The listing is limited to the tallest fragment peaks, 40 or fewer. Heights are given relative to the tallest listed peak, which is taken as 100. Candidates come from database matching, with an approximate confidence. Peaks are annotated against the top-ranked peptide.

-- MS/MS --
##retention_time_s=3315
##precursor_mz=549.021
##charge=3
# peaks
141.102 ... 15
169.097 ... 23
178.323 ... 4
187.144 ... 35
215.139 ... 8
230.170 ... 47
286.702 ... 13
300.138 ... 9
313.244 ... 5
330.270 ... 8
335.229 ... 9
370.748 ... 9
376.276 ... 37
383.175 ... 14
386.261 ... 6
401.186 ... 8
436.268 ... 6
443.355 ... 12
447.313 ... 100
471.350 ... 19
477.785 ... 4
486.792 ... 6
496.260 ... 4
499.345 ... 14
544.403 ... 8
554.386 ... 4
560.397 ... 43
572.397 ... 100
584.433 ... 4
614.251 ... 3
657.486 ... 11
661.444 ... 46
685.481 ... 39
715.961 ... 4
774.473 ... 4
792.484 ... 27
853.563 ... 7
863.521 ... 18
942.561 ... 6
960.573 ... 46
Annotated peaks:
PA-CO internal	141.10
PA internal	169.10
a2	187.14
b2	215.14
whole tag	230.17
b3++	286.70
PAM internal	300.14
y1	376.28
PAMT internal	401.19
LK(+229.16)-CO internal	443.36
y2	447.31
LK(+229.16) internal	471.35
a3	544.40
b3-H2O	554.39
y3	560.40
b3	572.40
LK(+229.16)I internal	584.43
a4	657.49
y4	661.44
b4	685.48
y9++	715.96
y5-H2O	774.47
y5	792.48
b6	853.56
y6	863.52
y7-H2O	942.56
y7	960.57
Assignment: TLK(+229.16)IPAMTIAK(+229.16)
Conf.: 0.99
Modifications: a TMT 6/10/11-plex tag on K3 and a TMT 6/10/11-plex tag on K11; Theoretical neutral mass: 1644.0414 Da; Intensity explained: 88%; Cleavages seen: 9 of 10; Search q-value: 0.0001; Source protein: 60 kDa heat shock protein, mitochondrial (HSPD1, P10809); Protein positions: 471-481; Organism: Homo sapiens; Observed mass: 1644.041 Da

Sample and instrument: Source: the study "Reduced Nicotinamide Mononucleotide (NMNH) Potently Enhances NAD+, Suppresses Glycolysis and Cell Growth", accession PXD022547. The specimen is from Homo sapiens. Peptides were generated by digestion with trypsin. How were the spectra acquired? On Orbitrap Fusion Lumos, using HCD.